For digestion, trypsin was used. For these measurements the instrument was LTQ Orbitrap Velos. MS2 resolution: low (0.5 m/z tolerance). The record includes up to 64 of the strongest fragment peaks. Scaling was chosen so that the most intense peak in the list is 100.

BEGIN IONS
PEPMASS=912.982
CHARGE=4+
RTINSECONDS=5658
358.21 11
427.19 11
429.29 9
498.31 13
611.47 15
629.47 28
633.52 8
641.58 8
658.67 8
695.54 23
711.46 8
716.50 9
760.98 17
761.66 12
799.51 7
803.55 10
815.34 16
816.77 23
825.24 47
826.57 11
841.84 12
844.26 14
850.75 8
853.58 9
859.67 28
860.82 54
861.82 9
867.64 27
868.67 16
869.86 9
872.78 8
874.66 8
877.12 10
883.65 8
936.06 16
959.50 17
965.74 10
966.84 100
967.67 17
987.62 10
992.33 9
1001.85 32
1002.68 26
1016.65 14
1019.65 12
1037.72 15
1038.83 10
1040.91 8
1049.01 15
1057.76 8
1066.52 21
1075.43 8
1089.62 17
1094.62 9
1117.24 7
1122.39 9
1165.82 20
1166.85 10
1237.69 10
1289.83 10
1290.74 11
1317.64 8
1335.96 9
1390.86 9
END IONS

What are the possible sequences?
SLEDALSQTAC(cam)ITQQAIVAQNAAVQAVTAHANILK - high, 99%

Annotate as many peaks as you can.
966.84 y19++ or y9+ | 860.82 y17++ | 825.24 y16++ or y24+++ | 629.47 b6+ | 867.64 y8+ | 695.54 y6+ | 1066.52 y21++ | 1165.82 y11+ | 868.67 y8+ isotope | 611.47 b6-H2O+ | 1037.72 y10+ | 1016.65 b10+ | 498.31 b5-H2O+ | 826.57 b8-H2O+ | 965.74 b18++ | 1289.83 b12+ | 1166.85 y11+ isotope | 1038.83 y10+ isotope | 1390.86 b13+ | 716.50 b7+ | 1335.96 y13+ | 1122.39 b21++ | 992.33 b19-H2O++ | 711.46 y21+++ | 1317.64 y25++